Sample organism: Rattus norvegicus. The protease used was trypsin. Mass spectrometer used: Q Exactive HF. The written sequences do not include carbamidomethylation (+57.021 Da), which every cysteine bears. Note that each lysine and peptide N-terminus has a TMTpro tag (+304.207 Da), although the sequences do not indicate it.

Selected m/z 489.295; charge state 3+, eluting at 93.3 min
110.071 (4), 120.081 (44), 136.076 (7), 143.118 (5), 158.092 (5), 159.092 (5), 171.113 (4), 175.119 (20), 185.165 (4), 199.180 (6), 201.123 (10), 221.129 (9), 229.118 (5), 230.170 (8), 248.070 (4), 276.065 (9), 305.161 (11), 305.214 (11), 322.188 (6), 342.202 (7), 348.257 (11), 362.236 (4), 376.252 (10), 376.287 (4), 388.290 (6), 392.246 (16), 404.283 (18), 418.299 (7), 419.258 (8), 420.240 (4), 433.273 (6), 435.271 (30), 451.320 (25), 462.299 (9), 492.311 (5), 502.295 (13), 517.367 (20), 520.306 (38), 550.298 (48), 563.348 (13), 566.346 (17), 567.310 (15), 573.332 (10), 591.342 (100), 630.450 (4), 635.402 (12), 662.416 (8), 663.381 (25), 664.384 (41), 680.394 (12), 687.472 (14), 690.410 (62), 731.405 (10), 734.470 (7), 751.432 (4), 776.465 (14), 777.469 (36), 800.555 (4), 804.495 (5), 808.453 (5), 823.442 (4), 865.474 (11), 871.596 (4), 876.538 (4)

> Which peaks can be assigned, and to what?
120.081 [immonium F], 143.118 [internal AV-28], 158.092 [y1-17], 171.113 [internal AV], 175.119 [y1], 201.123 [internal LD-28], 229.118 [internal LD], 305.161 [y2-17], 305.214 [whole tag], 322.188 [y2], 342.202 [internal ILD], 362.236 [b1], 419.258 [b2], 435.271 [y3], 492.311 [a3], 502.295 [b3-18], 520.306 [b3], 550.298 [y4], 563.348 [a4], 573.332 [b4-18], 591.342 [b4], 662.416 [a5], 663.381 [y5], 690.410 [b5], 776.465 [y6]

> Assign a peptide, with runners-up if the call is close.
GGTAVILDIFR
Certainty: 0.99

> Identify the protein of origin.
N-terminal EF-hand calcium-binding protein 2 (Necab2, F1LQY6), residues 63 to 73.